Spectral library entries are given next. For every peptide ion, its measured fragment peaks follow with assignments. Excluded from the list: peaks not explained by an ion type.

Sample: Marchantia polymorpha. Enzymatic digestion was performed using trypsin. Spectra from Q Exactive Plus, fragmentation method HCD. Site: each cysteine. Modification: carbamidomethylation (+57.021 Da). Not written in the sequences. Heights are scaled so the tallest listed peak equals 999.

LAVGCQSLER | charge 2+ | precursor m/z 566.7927
#1 101.071=63 "immonium Q"
#2 102.055=72 "immonium E"
#3 157.133=335 "a_2"
#4 175.119=244 "y_1"
#5 185.128=579 "b_2"
#6 304.161=40 "y_2"
#7 317.125=43 "int(VGC)"
#8 388.170=34 "y_6-NH3++"
#9 396.686=125 "y_6++"
#10 417.244=45 "y_3"
#11 474.733=124 "y_8++"
#12 504.278=145 "y_4"
#13 510.249=43 "y_9++"
#14 632.332=169 "y_5"
#15 792.367=206 "y_6"
#16 849.386=999 "y_7"
#17 948.455=447 "y_8"
#18 1019.494=138 "y_9"
Match probability: 99%

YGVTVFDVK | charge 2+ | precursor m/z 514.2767
#1 120.081=23 "immonium F"
#2 129.102=103 "y_1-H2O"
#3 130.086=33 "y_1-NH3"
#4 136.075=999 "immonium Y"
#5 147.113=134 "y_1"
#6 157.097=13 "int(GV)"
#7 173.128=83 "int(VT-CO)"
#8 183.112=24 "int(VT-H2O)"
#9 193.097=96 "a_2"
#10 201.123=143 "int(VT)"
#11 221.092=426 "b_2"
#12 228.170=23 "y_2-H2O"
#13 240.133=29 "int(GVT-H2O)"
#14 246.181=296 "y_2"
#15 247.144=17 "int(VF)"
#16 258.144=31 "int(GVT)"
#17 263.102=28 "int(FD)"
#18 292.165=13 "a_3"
#19 320.159=46 "b_3"
#20 357.212=29 "int(GVTV)"
#21 361.207=77 "y_3"
#22 362.171=73 "int(VFD)"
#23 403.199=42 "b_4-H2O"
#24 421.209=14 "b_4"
#25 423.740=14 "y_8-H2O++"
#26 463.218=108 "int(TVFD)"
#27 502.266=15 "b_5-H2O"
#28 508.276=193 "y_4"
#29 607.344=136 "y_5"
#30 690.382=22 "y_6-H2O"
#31 708.391=468 "y_6"
#32 807.458=113 "y_7"
#33 846.464=23 "y_8-H2O"
#34 864.480=327 "y_8"
Match probability: 99%

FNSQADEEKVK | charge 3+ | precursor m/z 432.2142
#1 101.071=27 "immonium Q"
#2 102.055=49 "immonium E"
#3 120.081=999 "immonium F"
#4 129.102=198 "y_1-H2O"
#5 130.087=59 "y_1-NH3"
#6 147.113=124 "y_1"
#7 159.076=47 "int(AD-CO)"
#8 174.087=29 "int(NS-CO)"
#9 184.072=12 "int(NS-H2O)"
#10 187.071=39 "int(AD)"
#11 202.082=43 "int(NS)"
#12 216.098=98 "int(SQ)"
#13 234.124=18 "a_2"
#14 240.133=27 "int(EK-H2O)"
#15 245.092=40 "b_2-NH3"
#16 246.181=44 "y_2"
#17 258.144=19 "int(EK)"
#18 259.091=16 "int(EE)"
#19 262.118=71 "b_2"
#20 287.134=13 "int(SQA)"
#21 307.677=14 "y_5-H2O++"
#22 312.127=11 "int(NSQ-H2O)"
#23 316.683=11 "y_5++"
#24 330.140=23 "int(NSQ)"
#25 349.149=19 "b_3"
#26 357.215=11 "int(EKV)"
#27 374.120=17 "int(DEE)"
#28 374.199=14 "y_6++"
#29 374.275=49 "y_3"
#30 409.716=31 "y_7++"
#31 445.155=17 "int(ADEE)"
#32 460.183=17 "b_4-NH3"
#33 464.739=36 "y_8-H2O++"
#34 465.235=66 "y_8-NH3++"
#35 477.212=13 "b_4"
#36 503.316=45 "y_4"
#37 517.260=52 "y_9++"
#38 565.280=22 "y_10-H2O++"
#39 574.281=14 "y_10++"
#40 614.346=24 "y_5-H2O"
#41 632.362=66 "y_5"
#42 729.373=20 "y_6-H2O"
#43 747.388=98 "y_6"
#44 818.422=148 "y_7"
#45 929.457=25 "y_8-NH3"
#46 946.475=17 "y_8"
Match probability: 99%

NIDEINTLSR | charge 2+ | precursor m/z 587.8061
#1 112.087=12 "immonium R-NH3"
#2 175.119=107 "y_1"
#3 183.112=116 "int(LS-H2O)"
#4 200.139=999 "a_2"
#5 201.123=26 "int(LS)"
#6 228.134=190 "b_2"
#7 229.117=14 "int(ID)"
#8 245.076=29 "int(DE)"
#9 262.150=40 "y_2"
#10 326.134=19 "b_3-NH3"
#11 343.160=46 "b_3"
#12 358.160=33 "int(IDE)"
#13 375.233=24 "y_3"
#14 455.175=21 "b_4-NH3"
#15 472.201=38 "b_4"
#16 476.281=43 "y_4"
#17 573.295=15 "y_5-NH3"
#18 590.323=191 "y_5"
#19 703.405=161 "y_6"
#20 814.435=20 "y_7-H2O"
#21 832.449=204 "y_7"
#22 929.459=49 "y_8-H2O"
#23 930.444=33 "y_8-NH3"
#24 947.477=935 "y_8"
Match probability: 99%

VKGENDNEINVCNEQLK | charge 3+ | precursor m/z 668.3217
#1 101.071=214 "immonium Q"
#2 102.055=260 "immonium E"
#3 129.102=843 "y_1-H2O"
#4 130.086=232 "y_1-NH3"
#5 133.043=78 "immonium C(cam)"
#6 147.112=338 "y_1"
#7 260.195=119 "y_2"
#8 388.256=98 "y_3"
#9 396.189=110 "y_6++"
#10 404.122=97 "int(CNE)"
#11 414.231=116 "b_4"
#12 443.696=223 "b_8++"
#13 511.243=95 "b_5-NH3"
#14 532.179=145 "int(CNEQ)"
#15 631.334=251 "y_5"
#16 643.302=117 "b_6"
#17 757.339=126 "b_7"
#18 791.368=999 "y_6"
#19 886.383=867 "b_8"
#20 890.443=411 "y_7"
#21 987.458=130 "y_8-NH3"
#22 999.477=146 "b_9"
#23 1004.477=772 "y_8"
#24 1113.498=255 "b_10"
Match probability: 99%